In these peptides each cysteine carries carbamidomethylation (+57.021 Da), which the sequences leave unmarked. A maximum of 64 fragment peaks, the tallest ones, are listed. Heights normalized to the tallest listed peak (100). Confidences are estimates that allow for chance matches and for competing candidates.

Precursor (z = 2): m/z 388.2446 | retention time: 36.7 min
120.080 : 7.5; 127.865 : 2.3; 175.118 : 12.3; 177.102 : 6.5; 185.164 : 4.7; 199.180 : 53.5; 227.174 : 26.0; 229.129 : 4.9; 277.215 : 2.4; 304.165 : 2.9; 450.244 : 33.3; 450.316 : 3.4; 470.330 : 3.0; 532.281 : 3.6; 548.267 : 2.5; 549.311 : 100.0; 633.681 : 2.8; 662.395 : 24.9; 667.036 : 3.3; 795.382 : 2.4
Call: ILVGFAR, fairly high, 95%
Calculated monoisotopic mass: 774.4752 Da | Precursor mass error: -0.7 ppm | Share of listed intensity explained: 89% | Cleavages seen: 4 of 6 | Taxon: Caenorhabditis elegans | Precursor neutral mass: 774.475 Da | Residues the ladder does not order: G4-A6
Interpreted peaks:
120.080 → F immonium
175.118 → y_1
199.180 → a_2
227.174 → b_2
229.129 → y_2-NH3
304.165 → int VGF
450.244 → y_4
532.281 → y_5-NH3
549.311 → y_5
662.395 → y_6

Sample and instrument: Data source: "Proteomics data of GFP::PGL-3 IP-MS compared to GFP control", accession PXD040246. Taxonomy: Caenorhabditis elegans. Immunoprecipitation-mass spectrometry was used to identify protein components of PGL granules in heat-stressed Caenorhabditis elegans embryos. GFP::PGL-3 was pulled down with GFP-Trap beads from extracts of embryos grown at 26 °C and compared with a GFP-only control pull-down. Recorded for this sample: material: embryos; treatment: heat stress (26 °C); extract: GFP-Trap immunoprecipitation. Digestion was done with trypsin. Instrument = Orbitrap Exploris 480; fragmentation = HCD.